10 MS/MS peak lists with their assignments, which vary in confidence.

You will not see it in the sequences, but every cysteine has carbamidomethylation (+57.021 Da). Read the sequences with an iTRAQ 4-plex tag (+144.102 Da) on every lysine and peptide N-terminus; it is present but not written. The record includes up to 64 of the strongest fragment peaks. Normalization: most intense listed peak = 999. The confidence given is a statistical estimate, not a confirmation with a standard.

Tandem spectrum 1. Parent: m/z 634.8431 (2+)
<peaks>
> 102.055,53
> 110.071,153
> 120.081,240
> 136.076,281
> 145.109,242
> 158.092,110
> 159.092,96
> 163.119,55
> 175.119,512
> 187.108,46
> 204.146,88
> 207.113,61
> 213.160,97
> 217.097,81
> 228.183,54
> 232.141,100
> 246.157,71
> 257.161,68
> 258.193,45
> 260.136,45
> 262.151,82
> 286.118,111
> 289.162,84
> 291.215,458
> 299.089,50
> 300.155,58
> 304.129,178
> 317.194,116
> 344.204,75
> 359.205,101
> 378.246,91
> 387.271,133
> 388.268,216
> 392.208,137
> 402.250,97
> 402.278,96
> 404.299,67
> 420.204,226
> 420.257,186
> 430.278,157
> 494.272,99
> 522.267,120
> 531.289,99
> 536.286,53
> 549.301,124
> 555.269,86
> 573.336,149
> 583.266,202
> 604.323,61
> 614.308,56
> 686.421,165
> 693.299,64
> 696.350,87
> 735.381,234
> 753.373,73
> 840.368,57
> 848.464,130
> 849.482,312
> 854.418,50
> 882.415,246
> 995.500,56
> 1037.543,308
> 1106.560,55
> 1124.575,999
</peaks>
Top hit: SGMYLGEIVR (near certain, 99%)
Formula: C53[13C]3H93N14[15N]O16S | Mass error: +0.0 ppm | Share of listed intensity explained: 42% | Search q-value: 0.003 | Order not shown by the fragments: none
Fragment annotation: Imm-E at 102.06, Imm-Y at 136.08, whole tag at 145.11, y1-NH3 at 158.09, y1 at 175.12, a1 at 204.15, b1 at 232.14, y2-NH3 at 257.16, b2 at 289.16, internal-LGE at 300.16, y3 at 387.27, a3 at 392.21, b3 at 420.20, a4 at 555.27, y5 at 573.34, b4 at 583.27, y6 at 686.42, b5 at 696.35, b6 at 753.37, y7 at 849.48, a7 at 854.42, b7 at 882.42, b8 at 995.50, y9 at 1037.54

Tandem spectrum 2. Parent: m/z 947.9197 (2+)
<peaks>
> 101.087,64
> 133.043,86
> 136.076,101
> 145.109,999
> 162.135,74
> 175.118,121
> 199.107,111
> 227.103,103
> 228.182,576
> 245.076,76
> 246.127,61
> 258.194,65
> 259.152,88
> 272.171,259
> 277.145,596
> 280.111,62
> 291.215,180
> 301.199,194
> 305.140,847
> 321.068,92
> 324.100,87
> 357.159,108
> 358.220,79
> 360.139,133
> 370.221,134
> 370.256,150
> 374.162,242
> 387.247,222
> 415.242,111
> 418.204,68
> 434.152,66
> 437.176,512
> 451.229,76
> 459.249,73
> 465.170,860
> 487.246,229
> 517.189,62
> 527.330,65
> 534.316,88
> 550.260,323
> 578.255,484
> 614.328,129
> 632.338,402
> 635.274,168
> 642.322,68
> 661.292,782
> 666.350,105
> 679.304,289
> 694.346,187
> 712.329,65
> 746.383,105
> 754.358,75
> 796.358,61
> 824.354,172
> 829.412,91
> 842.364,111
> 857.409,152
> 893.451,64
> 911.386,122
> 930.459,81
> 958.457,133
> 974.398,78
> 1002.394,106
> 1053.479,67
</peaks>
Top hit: CCLTYCFNKPED (near certain, 99%)
Formula: C75[13C]6H123N19[15N]2O25S3 | Mass error: -2.9 ppm | Share of listed intensity explained: 66% | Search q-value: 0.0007 | Taxon: Mus musculus | Order not shown by the fragments: P10-D12
Fragment annotation: Imm-C(cam) at 133.04, Imm-Y at 136.08, whole tag at 145.11, internal-PE-CO at 199.11, internal-PE at 227.10, y2-H2O at 245.08, a1 at 277.15, b1 at 305.14, internal-YC at 324.10, y3 at 360.14, internal-KP at 370.26, internal-NK at 387.25, a2 at 437.18, b2 at 465.17, internal-FNK at 534.32, a3 at 550.26, b3 at 578.26, y4-H2O at 614.33, y4 at 632.34, b4-H2O at 661.29, b4 at 679.30, internal-CFNK at 694.35, y5 at 746.38, b5-H2O at 824.35, b5 at 842.36, y6 at 893.45, a6 at 974.40, b6 at 1002.39, y7 at 1053.48

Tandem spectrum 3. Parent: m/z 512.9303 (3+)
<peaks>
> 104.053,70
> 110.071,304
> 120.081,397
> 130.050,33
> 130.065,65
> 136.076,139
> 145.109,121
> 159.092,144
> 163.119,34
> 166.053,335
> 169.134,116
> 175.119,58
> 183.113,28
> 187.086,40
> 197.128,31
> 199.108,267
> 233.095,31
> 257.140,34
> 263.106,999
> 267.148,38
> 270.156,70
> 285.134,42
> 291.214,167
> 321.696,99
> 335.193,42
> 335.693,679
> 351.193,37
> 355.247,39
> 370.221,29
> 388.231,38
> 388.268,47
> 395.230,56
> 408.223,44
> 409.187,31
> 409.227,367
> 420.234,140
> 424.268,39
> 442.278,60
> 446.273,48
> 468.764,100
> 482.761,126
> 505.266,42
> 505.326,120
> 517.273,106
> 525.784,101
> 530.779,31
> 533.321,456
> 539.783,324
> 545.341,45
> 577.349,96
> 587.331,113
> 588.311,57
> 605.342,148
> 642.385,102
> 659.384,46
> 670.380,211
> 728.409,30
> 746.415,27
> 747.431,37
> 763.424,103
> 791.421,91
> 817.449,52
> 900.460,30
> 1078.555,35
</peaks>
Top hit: FAGLHFFNPVPM[+15.9949] (near certain, 98%)
Formula: C72[13C]3H105N16[15N]O16S | Mass error: -1.7 ppm | Share of listed intensity explained: 69% | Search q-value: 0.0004 | Taxon: Mus musculus | Order not shown by the fragments: F1-G3
Fragment annotation: Imm-M at 104.05, Imm-H at 110.07, Imm-F at 120.08, whole tag at 145.11, y1 at 166.05, internal-PV-CO at 169.13, internal-PV at 197.13, y2-CH4SO at 199.11, internal-HF-CO at 257.14, y2 at 263.11, internal-HF at 285.13, b5²⁺ at 335.69, y4-CH4SO at 395.23, internal-NPVP at 408.22, internal-FFN at 409.19, b6²⁺ at 409.23, b3 at 420.23, b7²⁺ at 482.76, a4 at 505.33, b8-H2O²⁺ at 530.78, b4 at 533.32, b8²⁺ at 539.78, b9²⁺ at 588.31, a5 at 642.39, b5 at 670.38, b6 at 817.45, b8 at 1078.56

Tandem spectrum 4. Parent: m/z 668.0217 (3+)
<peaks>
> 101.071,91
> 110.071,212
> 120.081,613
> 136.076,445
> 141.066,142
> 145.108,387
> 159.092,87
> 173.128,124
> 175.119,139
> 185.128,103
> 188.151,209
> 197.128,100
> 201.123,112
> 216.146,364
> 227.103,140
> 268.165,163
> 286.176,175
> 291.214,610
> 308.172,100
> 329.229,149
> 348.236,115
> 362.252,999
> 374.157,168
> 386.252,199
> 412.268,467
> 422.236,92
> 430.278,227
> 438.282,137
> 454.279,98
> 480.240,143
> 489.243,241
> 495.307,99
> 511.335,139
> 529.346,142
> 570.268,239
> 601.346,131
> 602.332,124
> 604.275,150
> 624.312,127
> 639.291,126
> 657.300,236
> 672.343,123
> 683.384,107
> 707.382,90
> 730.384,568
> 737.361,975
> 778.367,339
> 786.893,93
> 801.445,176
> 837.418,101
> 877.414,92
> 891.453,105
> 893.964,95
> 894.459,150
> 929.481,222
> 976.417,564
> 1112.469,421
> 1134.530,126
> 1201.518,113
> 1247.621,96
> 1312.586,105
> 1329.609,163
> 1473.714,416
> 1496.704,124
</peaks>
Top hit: ALTVPELTQQMFDAK plus a sodium ion in place of a proton (+21.982 Da), site not determined (very likely, 90%)
Fragment annotation: Imm-Q at 101.07, Imm-F at 120.08, whole tag at 145.11, internal-TV-CO at 173.13, a1 at 188.15, internal-VP at 197.13, internal-TV at 201.12, b1 at 216.15, internal-PE at 227.10, y1 at 291.21, b2 at 329.23, y2 at 362.25, b3-H2O at 412.27, b3 at 430.28, b4-H2O at 511.34, b4 at 529.35, y9²⁺ at 624.31, y11²⁺ at 737.36, y12²⁺ at 786.89, y13²⁺ at 837.42, y14²⁺ at 893.96, y14²⁺ 13C at 894.46, y8 at 1134.53, y9 at 1247.62, y11 at 1473.71

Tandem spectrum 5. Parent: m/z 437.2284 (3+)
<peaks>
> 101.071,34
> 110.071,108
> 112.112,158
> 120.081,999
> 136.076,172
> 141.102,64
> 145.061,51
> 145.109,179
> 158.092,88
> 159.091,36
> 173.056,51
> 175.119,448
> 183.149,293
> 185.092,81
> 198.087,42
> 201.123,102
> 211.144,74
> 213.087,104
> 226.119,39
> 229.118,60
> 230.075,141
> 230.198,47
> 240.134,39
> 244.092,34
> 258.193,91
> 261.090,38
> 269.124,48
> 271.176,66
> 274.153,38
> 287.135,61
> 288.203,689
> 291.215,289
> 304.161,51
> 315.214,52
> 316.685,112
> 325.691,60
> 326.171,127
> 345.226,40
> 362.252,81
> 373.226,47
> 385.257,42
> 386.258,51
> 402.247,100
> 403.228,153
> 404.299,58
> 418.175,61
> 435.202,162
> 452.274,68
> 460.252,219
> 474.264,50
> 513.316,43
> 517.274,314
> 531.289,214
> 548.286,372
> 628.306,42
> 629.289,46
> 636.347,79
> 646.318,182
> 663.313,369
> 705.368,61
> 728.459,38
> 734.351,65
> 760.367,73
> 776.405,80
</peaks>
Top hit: LSDGFNGADLR with an M+1 precursor (likely, 70%); else LSDGFN[+0.9840]GADLR (long shot, 25%)
Either deamidation, or the instrument picked a heavier isotope.
Taxon: Mus musculus
Fragment annotation (first sequence): Imm-F at 120.08, internal-DG-CO at 145.06, whole tag at 145.11, y1-NH3 at 158.09, internal-DG at 173.06, y1 at 175.12, internal-DL-CO at 201.12, internal-DL at 229.12, a1 at 230.20, internal-GAD at 244.09, b1 at 258.19, y2-NH3 at 271.18, y2 at 288.20, b2 at 345.23, y3 at 403.23, b3 at 460.25, y4 at 474.26, b4 at 517.27, y5 at 531.29, y6-NH3 at 628.31, b6-H2O at 760.37

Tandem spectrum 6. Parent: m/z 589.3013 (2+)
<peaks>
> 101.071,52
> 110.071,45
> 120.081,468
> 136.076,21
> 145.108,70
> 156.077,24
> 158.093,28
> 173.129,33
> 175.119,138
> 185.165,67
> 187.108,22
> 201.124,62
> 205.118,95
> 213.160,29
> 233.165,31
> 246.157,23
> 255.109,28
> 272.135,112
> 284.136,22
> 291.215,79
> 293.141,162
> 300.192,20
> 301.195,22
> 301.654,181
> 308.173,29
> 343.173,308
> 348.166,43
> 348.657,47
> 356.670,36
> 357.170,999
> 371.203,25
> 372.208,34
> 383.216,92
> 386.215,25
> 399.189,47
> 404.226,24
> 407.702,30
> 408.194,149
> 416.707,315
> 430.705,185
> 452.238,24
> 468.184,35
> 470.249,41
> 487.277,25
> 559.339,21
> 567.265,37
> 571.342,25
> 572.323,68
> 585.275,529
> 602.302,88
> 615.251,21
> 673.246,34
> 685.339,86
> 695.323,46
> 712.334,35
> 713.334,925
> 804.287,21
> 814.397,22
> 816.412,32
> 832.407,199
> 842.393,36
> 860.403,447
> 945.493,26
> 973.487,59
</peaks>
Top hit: THSDQFLVS (near certain, 99%)
Formula: C49[13C]3H80N13[15N]O17 | Mass error: -1.4 ppm | Share of listed intensity explained: 69% | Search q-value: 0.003 | Taxon: Mus musculus | Order not shown by the fragments: V8-S9
Fragment annotation: Imm-Q at 101.07, Imm-H at 110.07, Imm-F at 120.08, whole tag at 145.11, internal-LV-CO at 185.17, y2-H2O at 187.11, y2 at 205.12, internal-LV at 213.16, b1 at 246.16, b4-H2O²⁺ at 284.14, b4²⁺ at 293.14, y3-H2O at 300.19, b5-H2O²⁺ at 348.17, b5-NH3²⁺ at 348.66, b5²⁺ at 357.17, b2 at 383.22, b6²⁺ at 430.71, b3-H2O at 452.24, internal-HSDQ at 468.18, b3 at 470.25, b4-H2O at 567.27, b4 at 585.28, a5 at 685.34, b5-H2O at 695.32, b5 at 713.33, a6 at 832.41, b6-H2O at 842.39, b6 at 860.40, a7 at 945.49, b7 at 973.49

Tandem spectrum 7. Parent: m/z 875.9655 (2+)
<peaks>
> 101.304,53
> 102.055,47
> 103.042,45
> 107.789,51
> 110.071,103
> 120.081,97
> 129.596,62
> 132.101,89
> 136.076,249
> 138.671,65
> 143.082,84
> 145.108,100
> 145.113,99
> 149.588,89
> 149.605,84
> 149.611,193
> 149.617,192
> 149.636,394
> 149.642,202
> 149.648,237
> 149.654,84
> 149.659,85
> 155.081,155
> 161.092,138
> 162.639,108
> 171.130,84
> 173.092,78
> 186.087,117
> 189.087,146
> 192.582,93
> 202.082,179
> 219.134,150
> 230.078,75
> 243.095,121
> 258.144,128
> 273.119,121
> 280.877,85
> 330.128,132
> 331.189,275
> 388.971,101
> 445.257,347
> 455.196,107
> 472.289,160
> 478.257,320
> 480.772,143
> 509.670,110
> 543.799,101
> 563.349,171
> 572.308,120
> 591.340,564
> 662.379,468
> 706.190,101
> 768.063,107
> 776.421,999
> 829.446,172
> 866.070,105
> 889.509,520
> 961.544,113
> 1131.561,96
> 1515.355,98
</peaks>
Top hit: WFLANLASGGAAGATSL (near certain, 99%)
Formula: C77[13C]3H123N20[15N]O23 | Mass error: -0.4 ppm | Share of listed intensity explained: 43% | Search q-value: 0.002 | Taxon: Mus musculus | Order not shown by the fragments: A7-T15
Fragment annotation: Imm-F at 120.08, y1 at 132.10, whole tag at 145.11, internal-GGA at 186.09, internal-SGG at 202.08, y2 at 219.13, internal-ASGG at 273.12, b1 at 331.19, b2 at 478.26, a3 at 563.35, y7-H2O at 572.31, b3 at 591.34, b4 at 662.38, b5 at 776.42, b6 at 889.51

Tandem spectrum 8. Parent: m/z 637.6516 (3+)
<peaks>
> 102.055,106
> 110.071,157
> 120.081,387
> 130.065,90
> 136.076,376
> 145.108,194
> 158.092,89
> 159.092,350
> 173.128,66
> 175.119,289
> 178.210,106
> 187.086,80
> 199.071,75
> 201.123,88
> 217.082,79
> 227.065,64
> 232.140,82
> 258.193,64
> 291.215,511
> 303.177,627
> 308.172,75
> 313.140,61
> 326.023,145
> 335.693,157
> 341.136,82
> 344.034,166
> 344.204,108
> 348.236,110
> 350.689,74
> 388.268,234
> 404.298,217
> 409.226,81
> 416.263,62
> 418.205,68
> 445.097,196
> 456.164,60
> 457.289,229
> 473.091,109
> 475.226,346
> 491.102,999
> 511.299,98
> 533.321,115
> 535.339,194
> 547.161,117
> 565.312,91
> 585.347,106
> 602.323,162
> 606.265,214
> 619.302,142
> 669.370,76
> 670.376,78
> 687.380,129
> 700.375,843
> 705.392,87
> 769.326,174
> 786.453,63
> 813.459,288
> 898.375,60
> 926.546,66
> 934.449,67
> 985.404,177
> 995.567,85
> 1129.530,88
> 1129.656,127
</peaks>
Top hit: QALQDLLSEYMGN[+0.9840]AGR (near certain, 99%)
Formula: C78[13C]3H131N22[15N]O28S | Mass error: +0.2 ppm | Share of listed intensity explained: 41% | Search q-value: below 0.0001 | Taxon: Mus musculus | Order not shown by the fragments: Q1-A2
Fragment annotation: Imm-E at 102.06, Imm-Y at 136.08, whole tag at 145.11, y1-NH3 at 158.09, y1 at 175.12, y2 at 232.14, y3 at 303.18, b2 at 344.20, y4 at 418.21, b3 at 457.29, y5 at 475.23, b4 at 585.35, y6 at 606.27, b5 at 700.38, y7 at 769.33, b6 at 813.46, y8 at 898.38, b7 at 926.55, y9 at 985.40, b8-H2O at 995.57

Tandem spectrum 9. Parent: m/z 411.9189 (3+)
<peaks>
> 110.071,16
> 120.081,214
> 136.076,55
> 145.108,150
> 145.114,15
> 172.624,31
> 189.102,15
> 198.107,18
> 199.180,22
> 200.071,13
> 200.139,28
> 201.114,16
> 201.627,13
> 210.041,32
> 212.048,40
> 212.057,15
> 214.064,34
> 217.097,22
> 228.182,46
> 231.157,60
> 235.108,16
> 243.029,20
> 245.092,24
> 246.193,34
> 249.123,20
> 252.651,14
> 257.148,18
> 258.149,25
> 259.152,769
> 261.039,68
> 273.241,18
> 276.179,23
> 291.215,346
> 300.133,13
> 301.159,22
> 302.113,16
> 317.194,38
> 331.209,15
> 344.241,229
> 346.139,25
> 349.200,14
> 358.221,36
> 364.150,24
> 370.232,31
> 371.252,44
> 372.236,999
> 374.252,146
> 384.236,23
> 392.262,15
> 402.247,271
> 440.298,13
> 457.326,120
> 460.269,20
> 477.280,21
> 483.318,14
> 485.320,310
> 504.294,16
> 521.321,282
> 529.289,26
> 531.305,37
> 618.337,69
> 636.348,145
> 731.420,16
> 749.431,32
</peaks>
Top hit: NILIDFT[-18.0106]K (very likely, 90%)
Formula: C53[13C]6H96N12[15N]2O14 | Mass error: -1.9 ppm | Share of listed intensity explained: 74% | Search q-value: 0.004 | Order not shown by the fragments: none
Fragment annotation: Imm-F at 120.08, whole tag at 145.11, a1 at 231.16, y3-NH3²⁺ at 252.65, b1 at 259.15, y1 at 291.22, a2 at 344.24, internal-DFT[-18.0106] at 346.14, b2 at 372.24, y2 at 374.25, a3 at 457.33, b3 at 485.32, y3-NH3 at 504.29, y3 at 521.32, y4-H2O at 618.34, y4 at 636.35, y5-H2O at 731.42, y5 at 749.43

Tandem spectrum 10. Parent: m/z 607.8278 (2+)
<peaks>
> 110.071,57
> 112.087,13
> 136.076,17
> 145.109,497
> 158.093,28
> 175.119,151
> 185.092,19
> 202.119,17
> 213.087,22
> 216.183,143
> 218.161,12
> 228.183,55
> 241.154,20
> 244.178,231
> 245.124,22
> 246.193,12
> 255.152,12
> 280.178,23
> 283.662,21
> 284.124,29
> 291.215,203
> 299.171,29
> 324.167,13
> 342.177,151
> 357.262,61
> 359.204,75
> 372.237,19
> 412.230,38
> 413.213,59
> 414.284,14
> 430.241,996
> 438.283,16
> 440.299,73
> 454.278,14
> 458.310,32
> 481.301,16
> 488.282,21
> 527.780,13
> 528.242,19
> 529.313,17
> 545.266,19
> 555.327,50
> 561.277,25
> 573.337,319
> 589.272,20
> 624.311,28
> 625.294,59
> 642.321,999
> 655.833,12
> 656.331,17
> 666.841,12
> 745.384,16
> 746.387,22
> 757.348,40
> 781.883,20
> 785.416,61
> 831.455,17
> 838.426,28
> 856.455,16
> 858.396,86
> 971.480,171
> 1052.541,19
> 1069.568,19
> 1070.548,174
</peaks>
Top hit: VLTDPDAPSR (near certain, 99%)
Formula: C49[13C]3H87N14[15N]O18 | Mass error: -1.2 ppm | Share of listed intensity explained: 82% | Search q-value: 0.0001 | Taxon: Mus musculus | Order not shown by the fragments: P8-S9
Fragment annotation: Imm-R-NH3 at 112.09, whole tag at 145.11, y1-NH3 at 158.09, y1 at 175.12, internal-PS at 185.09, internal-DP at 213.09, a1 at 216.18, b1 at 244.18, y2-NH3 at 245.12, internal-PDA at 284.12, y3-NH3 at 342.18, b2 at 357.26, y3 at 359.20, y4-H2O at 412.23, y4-NH3 at 413.21, y4 at 430.24, b3-H2O at 440.30, b3 at 458.31, y5-NH3 at 528.24, y5 at 545.27, b4-H2O at 555.33, b4 at 573.34, y6-H2O at 624.31, y6-NH3 at 625.29, y6 at 642.32, y7 at 757.35, b6 at 785.42, b7 at 856.46, y8 at 858.40, y9 at 971.48

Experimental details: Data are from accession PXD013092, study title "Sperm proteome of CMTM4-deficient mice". Sample organism: Mus musculus. Conditions of this sample: material: sperm; itraq mix: Cmtm4 knockout and wild type. The digestion used trypsin. The spectra were recorded on Q Exactive.